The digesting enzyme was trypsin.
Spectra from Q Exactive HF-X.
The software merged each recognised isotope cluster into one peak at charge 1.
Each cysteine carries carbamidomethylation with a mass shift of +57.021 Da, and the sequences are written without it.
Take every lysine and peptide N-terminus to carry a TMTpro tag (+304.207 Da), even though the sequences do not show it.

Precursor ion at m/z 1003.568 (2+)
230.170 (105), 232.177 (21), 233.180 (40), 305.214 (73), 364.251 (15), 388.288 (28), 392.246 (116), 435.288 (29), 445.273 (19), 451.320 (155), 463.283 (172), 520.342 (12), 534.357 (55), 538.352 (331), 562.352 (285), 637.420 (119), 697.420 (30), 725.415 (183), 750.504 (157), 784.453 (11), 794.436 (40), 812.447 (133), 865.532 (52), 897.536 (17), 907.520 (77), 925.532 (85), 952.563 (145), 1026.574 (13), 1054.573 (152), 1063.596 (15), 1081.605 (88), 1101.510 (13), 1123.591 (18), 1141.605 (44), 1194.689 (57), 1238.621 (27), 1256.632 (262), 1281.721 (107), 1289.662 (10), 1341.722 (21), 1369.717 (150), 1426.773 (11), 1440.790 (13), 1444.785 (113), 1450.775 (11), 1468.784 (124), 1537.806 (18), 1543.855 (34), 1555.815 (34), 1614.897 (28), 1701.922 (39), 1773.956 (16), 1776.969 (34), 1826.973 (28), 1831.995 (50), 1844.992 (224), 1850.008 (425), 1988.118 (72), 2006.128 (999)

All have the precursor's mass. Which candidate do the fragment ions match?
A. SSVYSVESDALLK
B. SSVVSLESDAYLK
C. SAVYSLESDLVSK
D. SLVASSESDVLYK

Chosen: C (SAVYSLESDLVSK).

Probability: 99%
Marked peaks: 305.214 is tag ion, 364.251 is a1, 392.246 is b1, 435.288 is a2, 445.273 is b2-18, 451.320 is y1, 463.283 is b2, 520.342 is y2-18, 534.357 is a3, 538.352 is y2, 562.352 is b3, 637.420 is y3, 697.420 is a4, 725.415 is b4, 750.504 is y4, 784.453 is a5, 794.436 is b5-18, 812.447 is b5, 865.532 is y5, 897.536 is a6, 907.520 is b6-18, 925.532 is b6, 952.563 is y6, 1026.574 is a7, 1054.573 is b7, 1063.596 is y7-18, 1081.605 is y7, 1123.591 is b8-18, 1141.605 is b8, 1194.689 is y8, 1238.621 is b9-18, 1256.632 is b9, 1281.721 is y9, 1341.722 is a10, 1369.717 is b10, 1426.773 is y10-18, 1440.790 is a11, 1444.785 is y10, 1450.775 is b11-18, 1468.784 is b11, 1537.806 is b12-18, 1543.855 is y11, 1555.815 is b12, 1614.897 is y12, 2006.128 is p